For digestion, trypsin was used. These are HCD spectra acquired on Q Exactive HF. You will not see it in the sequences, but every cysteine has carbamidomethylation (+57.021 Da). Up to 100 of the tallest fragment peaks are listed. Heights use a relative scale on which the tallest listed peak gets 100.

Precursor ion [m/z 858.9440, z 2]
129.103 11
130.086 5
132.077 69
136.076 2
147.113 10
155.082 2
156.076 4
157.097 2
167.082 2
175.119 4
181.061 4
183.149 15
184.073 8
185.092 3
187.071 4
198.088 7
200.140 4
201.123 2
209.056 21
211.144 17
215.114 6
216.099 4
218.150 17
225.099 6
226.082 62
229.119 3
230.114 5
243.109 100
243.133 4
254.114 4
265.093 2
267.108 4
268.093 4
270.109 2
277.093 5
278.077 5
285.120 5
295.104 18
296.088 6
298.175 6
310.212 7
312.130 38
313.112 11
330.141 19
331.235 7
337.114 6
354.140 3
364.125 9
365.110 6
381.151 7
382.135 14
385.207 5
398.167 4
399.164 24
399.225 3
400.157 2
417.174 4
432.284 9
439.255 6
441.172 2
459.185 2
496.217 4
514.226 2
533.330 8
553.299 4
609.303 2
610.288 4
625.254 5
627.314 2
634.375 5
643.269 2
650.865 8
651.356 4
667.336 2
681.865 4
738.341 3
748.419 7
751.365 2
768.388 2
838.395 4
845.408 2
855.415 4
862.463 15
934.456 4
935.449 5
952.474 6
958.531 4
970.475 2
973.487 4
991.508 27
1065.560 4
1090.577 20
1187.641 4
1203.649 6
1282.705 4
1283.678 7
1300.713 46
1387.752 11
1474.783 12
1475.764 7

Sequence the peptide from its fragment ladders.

For precursor m/z 858.9440 and charge 2+: neutral mass 1715.873 Da.

y series from the C-terminal end, starting value H2O + H+ (19.018):
y1 147.113: +128.095 = K
y2 218.150: +71.037 = A
y3 331.235: +113.085 = L/I
y4 432.284: +101.049 = T
y5 533.330: +101.046 = T
y6 634.375: +101.045 = T
y7 748.419: +114.044 = N
y8 862.463: +114.044 = N
y9 991.508: +129.045 = E
y10 1090.577: +99.069 = V
y11 1203.649: +113.072 = L/I
y12 1300.713: +97.064 = P
y13 1387.752: +87.039 = S
y14 1474.783: +87.031 = S
Difference between MH+ and the last y ion: 242.10 = possibly N + Q (order not shown)

With a proton (1.007) as the starting point, the b ladder from the N-terminus reads:
b2 243.109: +242.102 = possibly N + Q (order not shown)
b3 330.141: +87.032 = S
b4 417.174: +87.033 = S
b5 514.226: +97.052 = P
b6 627.314: +113.088 = L/I
b8 855.415: +228.101 = possibly D + L/I, or E + V, or M + P, or N + N (order not shown)

Putting the steps together: (242.102 Da)SSPLVENNTTTLAK. This is not a full sequence. I and L are not distinguished.

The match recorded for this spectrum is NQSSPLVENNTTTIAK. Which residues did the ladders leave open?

242.102: NQ, 242.102 by calculation
The whole peptide comes to 1715.869 Da, against 1715.873 measured.

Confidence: confident, 99%
Identified fragments: [(129.103, "y1-H2O"), (130.086, "y1-NH3"), (147.113, "y1"), (157.097, "internal-SP-CO"), (167.082, "internal-SP-H2O"), (183.149, "internal-PL-CO"), (185.092, "internal-SP"), (198.088, "internal-QS-H2O"), (200.140, "y2-H2O"), (201.123, "y2-NH3"), (211.144, "internal-PL"), (215.114, "a2"), (216.099, "internal-QS"), (218.150, "y2"), (225.099, "b2-H2O"), (226.082, "b2-NH3"), (229.119, "internal-VE"), (243.109, "b2"), (298.175, "internal-SPL"), (310.212, "internal-PLV"), (312.130, "b3-H2O"), (313.112, "b3-NH3"), (330.141, "b3"), (331.235, "y3"), (385.207, "internal-SSPL"), (399.164, "b4-H2O"), (417.174, "b4"), (432.284, "y4"), (439.255, "internal-PLVE"), (459.185, "internal-ENNT"), (496.217, "b5-H2O"), (514.226, "b5"), (533.330, "y5"), (553.299, "internal-PLVEN"), (609.303, "b6-H2O"), (610.288, "b6-NH3"), (627.314, "b6"), (634.375, "y6"), (650.865, "y12^2+"), (748.419, "y7"), (838.395, "b8-NH3"), (855.415, "b8"), (862.463, "y8"), (973.487, "y9-H2O"), (991.508, "y9"), (1090.577, "y10"), (1203.649, "y11"), (1282.705, "y12-H2O"), (1283.678, "y12-NH3"), (1300.713, "y12"), (1387.752, "y13"), (1474.783, "y14")]